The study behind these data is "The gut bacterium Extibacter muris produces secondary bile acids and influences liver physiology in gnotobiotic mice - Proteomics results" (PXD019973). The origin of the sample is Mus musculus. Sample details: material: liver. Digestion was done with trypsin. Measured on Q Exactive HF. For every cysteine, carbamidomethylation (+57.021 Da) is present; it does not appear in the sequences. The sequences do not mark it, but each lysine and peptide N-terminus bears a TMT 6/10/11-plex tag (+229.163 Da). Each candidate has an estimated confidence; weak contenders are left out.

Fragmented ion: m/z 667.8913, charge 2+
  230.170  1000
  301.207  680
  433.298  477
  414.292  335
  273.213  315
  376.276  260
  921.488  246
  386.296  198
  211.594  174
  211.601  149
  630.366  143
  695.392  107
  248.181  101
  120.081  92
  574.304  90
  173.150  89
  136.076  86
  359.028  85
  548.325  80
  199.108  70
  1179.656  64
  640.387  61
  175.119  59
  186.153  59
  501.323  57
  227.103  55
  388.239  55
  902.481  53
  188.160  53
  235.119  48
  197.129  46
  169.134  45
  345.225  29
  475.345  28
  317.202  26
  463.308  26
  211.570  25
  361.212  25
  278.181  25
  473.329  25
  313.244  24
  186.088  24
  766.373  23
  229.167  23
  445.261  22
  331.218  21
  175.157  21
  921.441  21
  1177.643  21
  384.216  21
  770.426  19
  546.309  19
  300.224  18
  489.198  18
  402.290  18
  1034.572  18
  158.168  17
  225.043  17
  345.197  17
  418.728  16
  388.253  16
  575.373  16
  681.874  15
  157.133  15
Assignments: {"376.276": "y_1", "433.298": "y_2", "548.325": "y_3", "695.392": "y_4", "921.488": "y_6", "1034.572": "y_7", "301.207": "b_1", "414.292": "b_2", "640.387": "b_4", "902.481": "b_6", "273.213": "a_1", "386.296": "a_2", "199.108": "internal PE-CO", "227.103": "internal PE", "489.198": "internal PEFD", "120.081": "immonium F", "230.170": "intact tag"}
Putative IDs:
1) ALPEFDGK - 99%
Modified residues: only the fixed ones | Molecular formula: C56[13C]8H101N11[15N]2O17 | Error: +2.5 ppm | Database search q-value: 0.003 | From protein: Endoplasmin (Hsp90b1, P08113) | Protein positions: 579-586 | Residues whose order the peaks leave open: P3-E4